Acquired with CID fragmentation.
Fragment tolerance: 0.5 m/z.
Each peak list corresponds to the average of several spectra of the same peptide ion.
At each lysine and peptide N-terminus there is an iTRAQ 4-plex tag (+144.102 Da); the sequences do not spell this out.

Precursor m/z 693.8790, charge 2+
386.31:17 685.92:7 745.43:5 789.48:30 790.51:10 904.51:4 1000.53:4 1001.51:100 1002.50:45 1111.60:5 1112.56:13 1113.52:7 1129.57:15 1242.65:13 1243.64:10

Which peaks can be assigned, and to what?
789.48,y5
904.51,y6
1001.51,y7
1129.57,y8
386.31,b2
745.43,b5
1111.60,y8-18
1112.56,y8-17
790.51,y5 13C
1002.50,y7 13C
1113.52,y8-17 13C

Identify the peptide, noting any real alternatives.
IQPDFYTSK
Certainty: very high

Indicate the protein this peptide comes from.
Phosphoglycolate phosphatase 1B, chloroplastic (PGLP1B, P0DKC4), residues 342 to 350 (not unique: other genes encoding it, 1).

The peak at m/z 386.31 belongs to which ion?
The signal at m/z 386.31 corresponds to b2, namely the first 2 residues (IQ), charge 1+.

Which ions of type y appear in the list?
y5, y6, y7 and y8.